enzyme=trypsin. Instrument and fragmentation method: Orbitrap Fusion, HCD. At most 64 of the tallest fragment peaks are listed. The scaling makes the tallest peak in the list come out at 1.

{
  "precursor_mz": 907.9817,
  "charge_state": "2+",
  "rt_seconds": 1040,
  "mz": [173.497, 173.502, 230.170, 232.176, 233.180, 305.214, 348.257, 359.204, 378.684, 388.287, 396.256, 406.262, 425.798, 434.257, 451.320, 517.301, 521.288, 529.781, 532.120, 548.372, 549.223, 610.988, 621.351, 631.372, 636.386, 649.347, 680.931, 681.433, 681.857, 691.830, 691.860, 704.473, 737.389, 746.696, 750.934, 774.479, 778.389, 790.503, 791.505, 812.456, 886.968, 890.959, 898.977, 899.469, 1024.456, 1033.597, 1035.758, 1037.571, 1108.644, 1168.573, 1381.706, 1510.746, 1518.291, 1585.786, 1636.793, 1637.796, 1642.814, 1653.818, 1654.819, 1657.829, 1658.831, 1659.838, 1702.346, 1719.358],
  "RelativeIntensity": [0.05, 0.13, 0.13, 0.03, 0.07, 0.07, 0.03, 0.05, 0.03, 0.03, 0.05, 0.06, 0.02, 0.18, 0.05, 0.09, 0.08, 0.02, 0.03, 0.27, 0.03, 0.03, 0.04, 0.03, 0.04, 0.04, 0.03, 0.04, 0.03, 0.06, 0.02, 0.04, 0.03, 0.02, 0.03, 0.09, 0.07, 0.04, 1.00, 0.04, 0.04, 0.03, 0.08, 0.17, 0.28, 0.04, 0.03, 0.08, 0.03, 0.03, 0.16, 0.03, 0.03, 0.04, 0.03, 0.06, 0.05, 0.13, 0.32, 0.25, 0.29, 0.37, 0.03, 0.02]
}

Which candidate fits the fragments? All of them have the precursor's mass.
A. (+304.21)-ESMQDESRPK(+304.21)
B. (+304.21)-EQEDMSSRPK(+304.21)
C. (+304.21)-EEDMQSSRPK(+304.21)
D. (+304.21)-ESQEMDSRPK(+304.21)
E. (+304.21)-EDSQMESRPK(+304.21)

Best fit: D

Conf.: 99%
Fragment assignments: 451.320 (y1), 548.372 (y2), 704.473 (y3), 791.505 (y4), 1037.571 (y6), 1381.706 (y9), 434.257 (b1), 521.288 (b2), 649.347 (b3), 778.389 (b4), 1024.456 (b6), 774.479 (y4-NH3), 406.262 (a1), 621.351 (a3), 898.977 (parent-H2O++), 899.469 (parent-NH3++), 305.214 (cleaved tag)